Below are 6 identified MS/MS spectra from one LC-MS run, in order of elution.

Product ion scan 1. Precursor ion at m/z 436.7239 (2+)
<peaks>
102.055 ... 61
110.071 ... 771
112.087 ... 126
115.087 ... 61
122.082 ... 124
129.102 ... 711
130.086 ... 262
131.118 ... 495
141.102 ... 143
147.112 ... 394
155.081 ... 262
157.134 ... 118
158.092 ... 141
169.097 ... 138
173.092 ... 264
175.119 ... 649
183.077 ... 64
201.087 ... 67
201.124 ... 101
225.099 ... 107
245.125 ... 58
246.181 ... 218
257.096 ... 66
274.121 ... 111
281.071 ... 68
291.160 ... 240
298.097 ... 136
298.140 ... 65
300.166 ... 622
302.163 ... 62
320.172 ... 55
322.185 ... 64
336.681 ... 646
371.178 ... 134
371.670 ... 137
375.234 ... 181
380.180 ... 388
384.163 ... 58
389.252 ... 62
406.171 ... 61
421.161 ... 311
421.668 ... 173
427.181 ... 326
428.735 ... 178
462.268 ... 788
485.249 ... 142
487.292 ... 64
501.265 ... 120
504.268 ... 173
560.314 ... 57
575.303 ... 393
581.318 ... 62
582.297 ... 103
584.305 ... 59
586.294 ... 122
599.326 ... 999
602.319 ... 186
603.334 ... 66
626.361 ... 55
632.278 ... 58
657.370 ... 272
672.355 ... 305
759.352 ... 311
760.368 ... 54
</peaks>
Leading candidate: LC[+57.0215]HSISR - 85%
Modifications: carbamidomethylation on C2
Calculated mass: 871.4334 Da
Fragment ions:
imm(H)	110.071
imm(R-NH3)	112.087
y1-NH3	158.092
y1	175.119
int. SI	201.124
int. HS	225.099
y2-NH3	245.125
b2	274.121
y5-H2O++	291.160
int. C[+57.0215]H	298.097
y5++	300.166
y6-H2O++	371.178
y6-NH3++	371.670
y3	375.234
y6++	380.180
y4	462.268
y5-H2O	581.318
y5-NH3	582.297
y5	599.326
y6	759.352

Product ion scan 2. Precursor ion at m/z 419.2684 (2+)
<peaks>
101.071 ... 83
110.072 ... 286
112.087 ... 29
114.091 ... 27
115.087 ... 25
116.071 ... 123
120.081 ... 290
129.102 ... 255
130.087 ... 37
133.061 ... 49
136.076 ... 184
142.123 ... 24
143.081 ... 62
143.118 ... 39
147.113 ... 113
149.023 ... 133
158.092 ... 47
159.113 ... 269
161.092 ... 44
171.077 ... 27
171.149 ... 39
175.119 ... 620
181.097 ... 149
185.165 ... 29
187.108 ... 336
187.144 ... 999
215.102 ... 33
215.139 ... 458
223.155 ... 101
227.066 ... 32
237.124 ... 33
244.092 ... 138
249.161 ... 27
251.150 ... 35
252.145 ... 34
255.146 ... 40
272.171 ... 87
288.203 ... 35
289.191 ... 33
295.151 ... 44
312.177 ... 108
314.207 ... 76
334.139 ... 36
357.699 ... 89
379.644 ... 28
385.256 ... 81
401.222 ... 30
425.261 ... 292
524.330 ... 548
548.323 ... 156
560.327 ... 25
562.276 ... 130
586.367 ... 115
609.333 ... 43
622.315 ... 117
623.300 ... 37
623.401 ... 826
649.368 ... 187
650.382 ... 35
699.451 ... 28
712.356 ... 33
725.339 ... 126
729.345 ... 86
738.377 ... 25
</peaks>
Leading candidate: TLVVIHR - 85%
Modifications: none
Calculated mass: 836.5232 Da
Fragment ions:
imm(H)	110.072
imm(R-NH3)	112.087
y1-NH3	158.092
y1	175.119
a2	187.144
b2	215.139
int. IH-CO	223.155
int. IH	251.150
y2-NH3	295.151
y2	312.177
b3	314.207
y3	425.261
y4	524.330
y5	623.401

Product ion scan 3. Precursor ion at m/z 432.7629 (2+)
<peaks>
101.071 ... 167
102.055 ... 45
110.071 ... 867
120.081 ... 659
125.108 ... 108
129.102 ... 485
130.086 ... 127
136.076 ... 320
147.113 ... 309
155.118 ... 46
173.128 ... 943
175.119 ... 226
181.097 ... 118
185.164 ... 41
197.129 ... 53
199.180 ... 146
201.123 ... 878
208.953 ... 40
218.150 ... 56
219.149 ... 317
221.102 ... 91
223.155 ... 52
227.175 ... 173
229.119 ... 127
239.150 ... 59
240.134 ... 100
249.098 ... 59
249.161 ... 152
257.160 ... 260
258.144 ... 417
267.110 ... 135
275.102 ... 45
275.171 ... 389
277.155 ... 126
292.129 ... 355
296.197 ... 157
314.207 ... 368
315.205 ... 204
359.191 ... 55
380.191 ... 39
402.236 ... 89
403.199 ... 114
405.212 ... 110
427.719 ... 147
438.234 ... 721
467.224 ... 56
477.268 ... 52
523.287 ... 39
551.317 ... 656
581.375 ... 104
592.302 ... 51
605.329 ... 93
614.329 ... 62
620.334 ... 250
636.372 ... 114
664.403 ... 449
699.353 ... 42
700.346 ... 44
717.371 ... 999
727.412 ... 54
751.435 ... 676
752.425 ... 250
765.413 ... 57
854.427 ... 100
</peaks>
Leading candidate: LSILYQK - 95%
Modifications: none
Calculated mass: 863.5117 Da
Fragment ions:
imm(Q)	101.071
y1-H2O	129.102
y1-NH3	130.086
imm(Y)	136.076
y1	147.113
a2	173.128
int. IL-CO	199.180
b2	201.123
int. IL	227.175
int. LY-CO	249.161
y2-H2O	257.160
y2-NH3	258.144
y2	275.171
int. LY	277.155
int. YQ	292.129
b3-H2O	296.197
b3	314.207
int. LYQ	405.212
y3	438.234
int. SILY	477.268
y4	551.317
y5	664.403
y6	751.435

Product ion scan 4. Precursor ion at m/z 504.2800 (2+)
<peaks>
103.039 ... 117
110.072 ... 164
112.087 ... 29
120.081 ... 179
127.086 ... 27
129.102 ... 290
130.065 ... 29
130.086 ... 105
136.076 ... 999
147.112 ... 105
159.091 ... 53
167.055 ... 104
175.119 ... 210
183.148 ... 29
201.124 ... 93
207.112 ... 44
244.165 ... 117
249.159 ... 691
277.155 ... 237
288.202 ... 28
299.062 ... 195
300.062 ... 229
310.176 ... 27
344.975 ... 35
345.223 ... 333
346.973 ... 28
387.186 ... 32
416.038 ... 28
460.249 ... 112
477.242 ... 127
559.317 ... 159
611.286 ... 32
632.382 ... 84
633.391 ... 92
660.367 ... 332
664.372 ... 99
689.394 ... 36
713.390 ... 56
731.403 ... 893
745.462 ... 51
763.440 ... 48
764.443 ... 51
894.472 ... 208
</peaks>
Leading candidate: LYATVDLGR - 99%
Modifications: none
Calculated mass: 1006.5447 Da
Fragment ions:
imm(R-NH3)	112.087
imm(Y)	136.076
y1	175.119
int. TV	201.124
a2	249.159
b2	277.155
y3	345.223
int. ATVD	387.186
y4	460.249
y5	559.317
y6	660.367
y7-H2O	713.390
y7	731.403
y8	894.472

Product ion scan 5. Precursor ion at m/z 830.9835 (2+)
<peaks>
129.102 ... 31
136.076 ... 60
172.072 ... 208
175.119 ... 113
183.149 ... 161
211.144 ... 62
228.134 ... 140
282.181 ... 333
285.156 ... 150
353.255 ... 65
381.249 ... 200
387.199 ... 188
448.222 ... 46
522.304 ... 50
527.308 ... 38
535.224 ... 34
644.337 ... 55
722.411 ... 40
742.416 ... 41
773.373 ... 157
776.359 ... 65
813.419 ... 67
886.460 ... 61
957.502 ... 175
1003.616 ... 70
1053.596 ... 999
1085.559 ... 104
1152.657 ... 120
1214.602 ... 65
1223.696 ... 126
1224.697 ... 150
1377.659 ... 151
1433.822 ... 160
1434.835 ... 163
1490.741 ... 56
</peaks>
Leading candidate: VQPIAVPTIPVEEIR - 90%
Modifications: none
Calculated mass: 1659.9560 Da
Fragment ions:
y1	175.119
b2	228.134
int. PIA	282.181
int. PIAV	381.249
y9++	527.308
y6	742.416
y9	1053.596
y10	1152.657
y11	1223.696
y11 isotope	1224.697
y13	1433.822
y13 isotope	1434.835

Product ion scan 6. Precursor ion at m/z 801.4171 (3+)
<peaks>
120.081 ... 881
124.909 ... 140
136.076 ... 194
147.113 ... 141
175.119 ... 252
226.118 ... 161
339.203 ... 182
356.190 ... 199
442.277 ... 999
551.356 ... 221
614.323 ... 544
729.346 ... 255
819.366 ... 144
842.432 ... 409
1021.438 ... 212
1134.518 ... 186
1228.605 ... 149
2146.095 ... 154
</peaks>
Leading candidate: FQPQLIVYNAGTDILDGDPLGR - 90%
Modifications: none
Calculated mass: 2401.2278 Da
Fragment ions:
imm(F)	120.081
imm(Y)	136.076
y1	175.119
int. QP	226.118
int. PQL	339.203
y4	442.277
b5	614.323
y7	729.346
y8	842.432
y12	1228.605

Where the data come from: The protease here was trypsin. Spectra were acquired on Q Exactive.